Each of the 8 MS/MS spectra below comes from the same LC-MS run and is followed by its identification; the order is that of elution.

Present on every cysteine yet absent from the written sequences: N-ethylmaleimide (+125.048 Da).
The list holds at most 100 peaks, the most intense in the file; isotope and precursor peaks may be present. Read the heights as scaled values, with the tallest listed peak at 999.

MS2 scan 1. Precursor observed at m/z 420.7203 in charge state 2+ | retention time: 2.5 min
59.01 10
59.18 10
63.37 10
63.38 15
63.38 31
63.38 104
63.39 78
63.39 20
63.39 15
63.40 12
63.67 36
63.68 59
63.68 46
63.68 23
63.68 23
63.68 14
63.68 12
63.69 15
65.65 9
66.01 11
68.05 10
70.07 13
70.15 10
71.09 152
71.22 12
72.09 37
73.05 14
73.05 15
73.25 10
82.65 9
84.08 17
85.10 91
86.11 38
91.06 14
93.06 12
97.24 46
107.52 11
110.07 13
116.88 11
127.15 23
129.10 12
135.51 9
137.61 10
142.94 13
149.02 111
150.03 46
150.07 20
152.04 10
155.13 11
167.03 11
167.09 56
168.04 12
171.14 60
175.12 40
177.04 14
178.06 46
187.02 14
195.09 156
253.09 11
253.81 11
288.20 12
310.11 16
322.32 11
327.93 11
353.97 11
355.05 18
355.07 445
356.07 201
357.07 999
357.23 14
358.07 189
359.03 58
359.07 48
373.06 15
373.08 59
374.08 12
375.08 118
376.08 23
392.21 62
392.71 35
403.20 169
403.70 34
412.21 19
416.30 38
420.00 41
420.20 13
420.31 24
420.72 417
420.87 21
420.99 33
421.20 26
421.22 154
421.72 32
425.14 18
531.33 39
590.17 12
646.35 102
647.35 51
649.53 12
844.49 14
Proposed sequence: GHDDKIR (very likely)
Fragment assignments: [(84.08, "K-NH3 immonium"), (110.07, "H immonium"), (167.09, "a2"), (175.12, "y1"), (195.09, "b2"), (288.20, "y2"), (310.11, "b3"), (392.21, "y6++"), (392.71, "y6++ M+1"), (412.21, "parent-NH3++"), (416.30, "y3"), (420.72, "parent++"), (425.14, "b4"), (531.33, "y4"), (646.35, "y5"), (647.35, "y5 M+1")]

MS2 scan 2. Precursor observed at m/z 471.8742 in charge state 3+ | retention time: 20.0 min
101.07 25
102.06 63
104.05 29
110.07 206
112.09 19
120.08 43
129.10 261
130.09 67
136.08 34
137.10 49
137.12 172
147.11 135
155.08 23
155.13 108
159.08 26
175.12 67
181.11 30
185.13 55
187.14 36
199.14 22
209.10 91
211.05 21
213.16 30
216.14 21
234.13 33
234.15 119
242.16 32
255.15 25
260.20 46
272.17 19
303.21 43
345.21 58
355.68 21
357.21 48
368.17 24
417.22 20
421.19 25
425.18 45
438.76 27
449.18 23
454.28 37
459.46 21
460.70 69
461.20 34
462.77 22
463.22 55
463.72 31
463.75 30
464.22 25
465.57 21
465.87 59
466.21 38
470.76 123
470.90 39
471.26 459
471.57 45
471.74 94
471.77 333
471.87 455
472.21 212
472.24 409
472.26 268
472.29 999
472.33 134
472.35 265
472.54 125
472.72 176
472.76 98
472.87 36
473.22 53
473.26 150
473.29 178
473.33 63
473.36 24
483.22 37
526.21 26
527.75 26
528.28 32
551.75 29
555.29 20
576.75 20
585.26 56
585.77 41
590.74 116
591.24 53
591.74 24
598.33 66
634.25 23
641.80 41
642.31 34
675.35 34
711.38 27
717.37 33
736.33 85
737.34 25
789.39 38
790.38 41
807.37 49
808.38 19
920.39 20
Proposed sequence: (pyro)-QAEHERDAMESK (near certain)
Fragment assignments: [(101.07, "Q immonium"), (102.06, "E immonium"), (104.05, "M immonium"), (110.07, "H immonium"), (112.09, "R-NH3 immonium"), (129.10, "y1-H2O"), (130.09, "y1-NH3"), (147.11, "y1"), (155.08, "a2"), (216.14, "y2-H2O"), (234.15, "y2"), (368.17, "y9+++"), (421.19, "a4"), (425.18, "b7++"), (449.18, "b4"), (460.70, "b8++"), (461.20, "b8++ M+1"), (465.87, "parent-H2O+++"), (466.21, "parent-H2O+++ M+1"), (471.87, "parent+++"), (472.21, "parent+++ M+1"), (483.22, "y8++"), (526.21, "b9++"), (551.75, "y9++"), (590.74, "b10++"), (591.24, "b10++ M+1"), (591.74, "b10++ M+2"), (634.25, "b11++"), (920.39, "b8")]

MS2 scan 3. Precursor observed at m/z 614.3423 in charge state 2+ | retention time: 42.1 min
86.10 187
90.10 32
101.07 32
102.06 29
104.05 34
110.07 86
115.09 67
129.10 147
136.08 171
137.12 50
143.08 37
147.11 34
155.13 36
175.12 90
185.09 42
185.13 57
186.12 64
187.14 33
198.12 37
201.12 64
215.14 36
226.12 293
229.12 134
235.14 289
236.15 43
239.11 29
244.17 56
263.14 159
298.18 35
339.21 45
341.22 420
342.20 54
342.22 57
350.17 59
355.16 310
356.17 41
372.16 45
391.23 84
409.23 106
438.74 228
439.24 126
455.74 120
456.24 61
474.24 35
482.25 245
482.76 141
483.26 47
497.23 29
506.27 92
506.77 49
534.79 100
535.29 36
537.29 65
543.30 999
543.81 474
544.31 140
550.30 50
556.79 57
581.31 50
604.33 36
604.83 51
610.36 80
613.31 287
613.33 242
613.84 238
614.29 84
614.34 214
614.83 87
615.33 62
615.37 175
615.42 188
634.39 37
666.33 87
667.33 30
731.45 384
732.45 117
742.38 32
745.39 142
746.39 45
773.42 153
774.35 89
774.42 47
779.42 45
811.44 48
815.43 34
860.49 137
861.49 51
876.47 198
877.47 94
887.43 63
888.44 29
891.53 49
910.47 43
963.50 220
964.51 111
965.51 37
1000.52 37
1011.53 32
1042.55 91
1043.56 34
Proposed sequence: AAPQEPPPVPPK (near certain)
Fragment assignments: [(101.07, "Q immonium"), (102.06, "E immonium"), (115.09, "a2"), (129.10, "y1-H2O"), (143.08, "b2"), (147.11, "y1"), (244.17, "y2"), (341.22, "y3"), (342.22, "y3 M+1"), (355.16, "int(PQE)"), (356.17, "int(PQE) M+1"), (391.23, "int(PPPV)"), (534.79, "y10-NH3++"), (535.29, "y10-NH3++ M+1"), (543.30, "y10++"), (543.81, "y10++ M+1"), (544.31, "y10++ M+2"), (614.34, "parent++"), (614.83, "parent++ M+1"), (615.33, "parent++ M+2"), (634.39, "y6"), (731.45, "y7"), (732.45, "y7 M+1"), (860.49, "y8"), (861.49, "y8 M+1")]

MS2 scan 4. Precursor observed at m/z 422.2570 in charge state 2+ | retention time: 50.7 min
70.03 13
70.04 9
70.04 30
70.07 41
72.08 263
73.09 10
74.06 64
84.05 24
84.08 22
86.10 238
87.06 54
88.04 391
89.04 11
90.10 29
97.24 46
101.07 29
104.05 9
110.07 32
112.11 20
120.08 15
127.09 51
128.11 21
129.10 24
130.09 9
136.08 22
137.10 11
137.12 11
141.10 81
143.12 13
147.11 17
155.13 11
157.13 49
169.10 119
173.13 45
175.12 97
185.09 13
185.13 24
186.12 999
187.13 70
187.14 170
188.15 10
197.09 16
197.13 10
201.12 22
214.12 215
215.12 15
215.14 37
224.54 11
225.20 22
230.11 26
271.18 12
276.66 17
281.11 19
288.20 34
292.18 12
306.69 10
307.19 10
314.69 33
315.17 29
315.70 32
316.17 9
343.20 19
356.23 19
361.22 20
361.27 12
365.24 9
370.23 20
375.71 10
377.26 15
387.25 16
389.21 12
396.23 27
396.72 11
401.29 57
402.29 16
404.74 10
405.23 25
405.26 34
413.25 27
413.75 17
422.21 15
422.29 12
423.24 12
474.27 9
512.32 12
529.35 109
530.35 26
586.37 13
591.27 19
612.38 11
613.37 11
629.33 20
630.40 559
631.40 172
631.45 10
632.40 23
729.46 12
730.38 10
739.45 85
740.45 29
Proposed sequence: NVTQLIR (near certain)
Fragment assignments: [(72.08, "V immonium"), (73.09, "V immonium M+1"), (74.06, "T immonium"), (84.05, "Q-NH3 immonium"), (86.10, "L/I immonium"), (87.06, "a1"), (101.07, "Q immonium"), (173.13, "int(VT-CO)"), (175.12, "y1"), (186.12, "a2"), (187.13, "a2 M+1"), (197.09, "b2-NH3"), (201.12, "int(VT)"), (214.12, "b2"), (215.12, "b2 M+1"), (230.11, "int(TQ)"), (271.18, "y2-NH3"), (288.20, "y2"), (306.69, "y5-H2O++"), (307.19, "y5-NH3++"), (315.17, "b3"), (315.70, "y5++"), (316.17, "b3 M+1"), (343.20, "int(TQL)"), (356.23, "y6-H2O++"), (365.24, "y6++"), (401.29, "y3"), (402.29, "y3 M+1"), (413.25, "parent-H2O++"), (413.75, "parent-H2O++ M+1"), (512.32, "y4-NH3"), (529.35, "y4"), (530.35, "y4 M+1"), (612.38, "y5-H2O"), (613.37, "y5-NH3"), (630.40, "y5"), (631.40, "y5 M+1"), (632.40, "y5 M+2"), (729.46, "y6")]

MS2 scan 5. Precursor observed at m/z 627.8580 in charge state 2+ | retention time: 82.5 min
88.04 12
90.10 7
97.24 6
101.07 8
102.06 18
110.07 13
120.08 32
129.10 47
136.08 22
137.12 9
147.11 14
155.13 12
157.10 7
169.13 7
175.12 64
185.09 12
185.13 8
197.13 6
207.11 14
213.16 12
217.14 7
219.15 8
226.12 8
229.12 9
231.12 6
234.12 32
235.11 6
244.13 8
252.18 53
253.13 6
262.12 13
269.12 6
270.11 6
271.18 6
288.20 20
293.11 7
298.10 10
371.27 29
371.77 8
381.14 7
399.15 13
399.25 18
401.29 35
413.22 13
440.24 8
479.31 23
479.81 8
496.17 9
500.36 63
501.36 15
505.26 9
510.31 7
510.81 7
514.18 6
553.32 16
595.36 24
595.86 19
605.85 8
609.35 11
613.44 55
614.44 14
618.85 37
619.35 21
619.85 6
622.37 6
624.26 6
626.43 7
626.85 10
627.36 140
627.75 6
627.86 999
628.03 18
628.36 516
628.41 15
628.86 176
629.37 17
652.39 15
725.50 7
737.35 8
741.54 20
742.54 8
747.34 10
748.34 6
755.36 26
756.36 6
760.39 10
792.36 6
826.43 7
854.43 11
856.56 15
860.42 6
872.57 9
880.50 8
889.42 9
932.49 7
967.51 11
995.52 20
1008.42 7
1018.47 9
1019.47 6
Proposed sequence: (pyro)-QGETDKIVLIR (near certain)
Fragment assignments: [(88.04, "D immonium"), (101.07, "Q immonium"), (102.06, "E immonium"), (175.12, "y1"), (270.11, "a3"), (271.18, "y2-NH3"), (288.20, "y2"), (298.10, "b3"), (371.27, "y6++"), (371.77, "y6++ M+1"), (381.14, "b4-H2O"), (399.15, "b4"), (401.29, "y3"), (479.31, "y8++"), (479.81, "y8++ M+1"), (496.17, "b5-H2O"), (500.36, "y4"), (501.36, "y4 M+1"), (514.18, "b5"), (613.44, "y5"), (614.44, "y5 M+1"), (618.85, "parent-H2O++"), (619.35, "parent-H2O++ M+1"), (619.85, "parent-H2O++ M+2"), (624.26, "b6-H2O"), (627.86, "parent++"), (628.36, "parent++ M+1"), (628.86, "parent++ M+2"), (629.37, "parent++ M+3"), (737.35, "b7-H2O"), (741.54, "y6"), (742.54, "y6 M+1"), (755.36, "b7"), (756.36, "b7 M+1"), (826.43, "a8"), (854.43, "b8"), (856.56, "y7"), (967.51, "b9")]

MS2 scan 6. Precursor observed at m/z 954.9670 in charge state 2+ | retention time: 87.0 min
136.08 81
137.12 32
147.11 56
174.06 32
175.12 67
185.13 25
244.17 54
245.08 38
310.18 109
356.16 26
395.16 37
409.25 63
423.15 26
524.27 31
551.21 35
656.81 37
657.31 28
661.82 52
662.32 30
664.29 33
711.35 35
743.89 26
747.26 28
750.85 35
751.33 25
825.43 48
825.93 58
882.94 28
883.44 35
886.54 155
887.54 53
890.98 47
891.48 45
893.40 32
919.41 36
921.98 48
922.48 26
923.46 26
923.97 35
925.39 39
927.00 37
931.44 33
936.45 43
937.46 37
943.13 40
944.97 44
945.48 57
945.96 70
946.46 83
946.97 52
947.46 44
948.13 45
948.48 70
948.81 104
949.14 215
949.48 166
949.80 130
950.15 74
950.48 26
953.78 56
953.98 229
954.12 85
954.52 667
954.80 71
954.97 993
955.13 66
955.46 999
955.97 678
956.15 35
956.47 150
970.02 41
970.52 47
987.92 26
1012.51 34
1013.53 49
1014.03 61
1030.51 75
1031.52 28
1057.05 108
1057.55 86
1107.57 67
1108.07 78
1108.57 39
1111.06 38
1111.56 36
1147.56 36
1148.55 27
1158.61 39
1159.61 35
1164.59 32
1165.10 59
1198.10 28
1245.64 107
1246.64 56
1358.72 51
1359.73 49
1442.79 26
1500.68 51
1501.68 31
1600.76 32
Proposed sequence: GSDYQLSKEYTLDVYK (near certain)
Fragment assignments: [(136.08, "Y immonium"), (147.11, "y1"), (310.18, "y2"), (395.16, "a4"), (409.25, "y3"), (423.15, "b4"), (524.27, "y4"), (551.21, "b5"), (664.29, "b6"), (743.89, "y12++"), (750.85, "b13++"), (751.33, "b7"), (825.43, "y13++"), (825.93, "y13++ M+1"), (882.94, "y14++"), (883.44, "y14++ M+1"), (945.96, "parent-H2O++"), (946.46, "parent-H2O++ M+1"), (946.97, "parent-H2O++ M+2"), (947.46, "parent-H2O++ M+3"), (954.97, "parent++"), (955.46, "parent++ M+1"), (955.97, "parent++ M+2"), (956.47, "parent++ M+3"), (1012.51, "y8-H2O"), (1030.51, "y8"), (1031.52, "y8 M+1"), (1158.61, "y9"), (1159.61, "y9 M+1"), (1245.64, "y10"), (1246.64, "y10 M+1"), (1358.72, "y11"), (1359.73, "y11 M+1"), (1500.68, "b13"), (1501.68, "b13 M+1")]

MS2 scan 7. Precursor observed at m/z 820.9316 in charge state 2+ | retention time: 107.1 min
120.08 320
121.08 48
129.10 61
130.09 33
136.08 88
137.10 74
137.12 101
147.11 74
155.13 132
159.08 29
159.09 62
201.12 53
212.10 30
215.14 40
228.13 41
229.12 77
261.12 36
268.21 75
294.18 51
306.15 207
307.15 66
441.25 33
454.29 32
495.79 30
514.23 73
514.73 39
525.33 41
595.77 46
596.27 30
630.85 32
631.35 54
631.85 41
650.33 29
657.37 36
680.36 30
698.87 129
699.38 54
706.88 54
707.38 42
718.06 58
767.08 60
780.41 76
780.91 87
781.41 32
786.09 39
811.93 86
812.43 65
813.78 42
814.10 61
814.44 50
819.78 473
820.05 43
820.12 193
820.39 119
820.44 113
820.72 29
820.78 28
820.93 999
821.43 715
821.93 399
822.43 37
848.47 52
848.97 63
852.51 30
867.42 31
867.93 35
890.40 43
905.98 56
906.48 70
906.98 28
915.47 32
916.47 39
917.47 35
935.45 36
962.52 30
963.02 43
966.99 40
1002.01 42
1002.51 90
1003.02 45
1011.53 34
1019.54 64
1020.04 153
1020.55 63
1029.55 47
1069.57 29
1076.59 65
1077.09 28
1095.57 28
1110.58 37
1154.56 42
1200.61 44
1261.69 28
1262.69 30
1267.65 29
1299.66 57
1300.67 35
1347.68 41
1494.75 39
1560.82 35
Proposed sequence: EVITEITREEFFK (near certain)
Fragment assignments: [(120.08, "F immonium"), (121.08, "F immonium M+1"), (129.10, "y1-H2O"), (130.09, "y1-NH3"), (147.11, "y1"), (201.12, "a2"), (229.12, "b2"), (294.18, "y2"), (441.25, "y3"), (650.33, "y10++"), (706.88, "y11++"), (707.38, "y11++ M+1"), (811.93, "parent-H2O++"), (812.43, "parent-H2O++ M+1"), (820.93, "parent++"), (821.43, "parent++ M+1"), (821.93, "parent++ M+2"), (822.43, "parent++ M+3"), (1069.57, "y8"), (1200.61, "b10"), (1299.66, "y10"), (1300.67, "y10 M+1"), (1347.68, "b11"), (1494.75, "b12")]

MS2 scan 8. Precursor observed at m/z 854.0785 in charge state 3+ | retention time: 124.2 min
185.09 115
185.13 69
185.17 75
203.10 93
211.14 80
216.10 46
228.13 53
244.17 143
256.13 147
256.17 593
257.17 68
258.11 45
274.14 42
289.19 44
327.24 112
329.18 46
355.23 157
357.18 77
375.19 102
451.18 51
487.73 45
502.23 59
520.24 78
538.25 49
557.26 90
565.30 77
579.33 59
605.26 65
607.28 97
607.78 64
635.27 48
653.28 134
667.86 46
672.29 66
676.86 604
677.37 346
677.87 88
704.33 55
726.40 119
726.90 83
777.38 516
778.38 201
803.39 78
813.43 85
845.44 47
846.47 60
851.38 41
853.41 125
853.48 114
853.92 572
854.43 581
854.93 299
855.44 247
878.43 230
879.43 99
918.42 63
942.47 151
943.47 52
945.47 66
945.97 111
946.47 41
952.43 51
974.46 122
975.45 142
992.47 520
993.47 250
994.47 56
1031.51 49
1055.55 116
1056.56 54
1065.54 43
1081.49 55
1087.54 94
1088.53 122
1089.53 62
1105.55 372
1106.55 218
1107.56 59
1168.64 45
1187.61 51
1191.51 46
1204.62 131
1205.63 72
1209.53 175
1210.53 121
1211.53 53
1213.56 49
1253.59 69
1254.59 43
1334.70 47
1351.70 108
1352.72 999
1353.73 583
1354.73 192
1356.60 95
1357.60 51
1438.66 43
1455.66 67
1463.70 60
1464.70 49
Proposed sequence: TTATYDPTTQEFVINTPDFEAAK (near certain)
Fragment assignments: [(185.09, "b2-H2O"), (203.10, "b2"), (216.10, "int(NT)"), (228.13, "int(IN)"), (256.13, "b3-H2O"), (258.11, "int(QE)"), (274.14, "b3"), (289.19, "y3"), (329.18, "int(INT)"), (357.18, "b4-H2O"), (375.19, "b4"), (451.18, "int(ATYD)"), (487.73, "y9-H2O++"), (520.24, "b5-H2O"), (538.25, "b5"), (557.26, "int(PTTQE)"), (565.30, "y5"), (635.27, "b6-H2O"), (653.28, "b6"), (704.33, "int(PTTQEF)"), (777.38, "y7"), (778.38, "y7 M+1"), (851.38, "b8"), (878.43, "y8"), (879.43, "y8 M+1"), (945.47, "y17-H2O++"), (945.97, "y17-NH3++"), (946.47, "y17-NH3++ M+1"), (952.43, "b9"), (974.46, "y9-H2O"), (975.45, "y9-NH3"), (992.47, "y9"), (993.47, "y9 M+1"), (994.47, "y9 M+2"), (1087.54, "y10-H2O"), (1088.53, "y10-NH3"), (1089.53, "y10-NH3 M+1"), (1105.55, "y10"), (1106.55, "y10 M+1"), (1107.56, "y10 M+2"), (1191.51, "b11-H2O"), (1204.62, "y11"), (1205.63, "y11 M+1"), (1209.53, "b11"), (1210.53, "b11 M+1"), (1211.53, "b11 M+2"), (1356.60, "b12"), (1357.60, "b12 M+1"), (1455.66, "b13"), (1463.70, "y13-NH3"), (1464.70, "y13-NH3 M+1")]

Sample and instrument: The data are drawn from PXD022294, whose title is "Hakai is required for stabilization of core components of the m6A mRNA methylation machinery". The biological source of the sample is Drosophila melanogaster. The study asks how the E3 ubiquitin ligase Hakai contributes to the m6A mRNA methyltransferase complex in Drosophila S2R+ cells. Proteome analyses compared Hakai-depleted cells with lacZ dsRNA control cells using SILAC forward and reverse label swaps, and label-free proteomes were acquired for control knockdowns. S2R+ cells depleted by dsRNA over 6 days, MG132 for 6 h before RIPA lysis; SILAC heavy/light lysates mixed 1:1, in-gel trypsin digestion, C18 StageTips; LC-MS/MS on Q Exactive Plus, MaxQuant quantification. Sample details: strain: S2R+; material: cells; silac mix: Hakai knockdown (heavy) vs lacZ control knockdown (light), forward. Proteins were cut into peptides with trypsin. Mass spectrometer Q Exactive Plus, fragmentation HCD.